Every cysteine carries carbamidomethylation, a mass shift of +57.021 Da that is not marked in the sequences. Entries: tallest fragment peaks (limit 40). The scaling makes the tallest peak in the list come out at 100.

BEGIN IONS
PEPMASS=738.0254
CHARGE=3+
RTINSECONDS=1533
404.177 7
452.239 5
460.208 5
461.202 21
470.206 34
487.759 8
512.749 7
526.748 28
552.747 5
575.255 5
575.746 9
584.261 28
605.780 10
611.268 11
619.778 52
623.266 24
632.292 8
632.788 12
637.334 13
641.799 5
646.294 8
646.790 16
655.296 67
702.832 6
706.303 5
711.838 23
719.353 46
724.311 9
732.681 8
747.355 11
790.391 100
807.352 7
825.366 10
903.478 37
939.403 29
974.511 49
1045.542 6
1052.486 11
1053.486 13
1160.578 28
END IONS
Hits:
1. HHNAYTTNLN(deam)AAIAGTDLEGK | very high
Mods: deamidation on N10 | Formula: C94H146N28O34 | Calculated mass: 2211.0556 Da | Precursor mass error: -0.6 ppm | Matched intensity: 93% | Bonds covered: 11 of 20 | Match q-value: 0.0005 | Measured neutral mass: 2211.054 Da
Matched peaks:
ion	m/z
y(8)	790.391
b(12)(2+)	655.296
b(11)(2+)	619.778
y(10)	974.511
y(7)	719.353
y(9)	903.478
b(8)(2+)	470.206
b(8)	939.403
y(12)	1160.578
b(10)(2+)	584.261
b(9)(2+)	526.748
b(5)	623.266
b(13)(2+)	711.838
b(8)-H2O(2+)	461.202
b(12)-NH3(2+)	646.790
y(13)(2+)	637.334
b(9)+i	1053.486
b(11)-NH3(2+)	611.268
b(14)(2+)	747.355
b(9)	1052.486
b(7)	825.366
b(10)-NH3(2+)	575.746
b(6)	724.311
y(10)(2+)	487.759
b(12)-H2O(2+)	646.294
b(7)-H2O(2+)	404.177
b(7)-H2O	807.352
b(13)-H2O(2+)	702.832
y(11)	1045.542
b(10)-H2O(2+)	575.255
b(4)	460.208
b(6)-H2O	706.303
y(9)(2+)	452.239

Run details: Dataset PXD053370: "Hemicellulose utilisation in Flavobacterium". The biological source of the sample is Flavobacterium sp. F52. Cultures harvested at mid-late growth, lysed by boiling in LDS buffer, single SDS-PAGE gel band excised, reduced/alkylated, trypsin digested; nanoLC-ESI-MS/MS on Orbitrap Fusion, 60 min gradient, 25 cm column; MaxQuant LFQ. Sample conditions: material: whole cells; medium: minimal A medium with glucose. The digesting enzyme was trypsin. Which instrument? Orbitrap Fusion.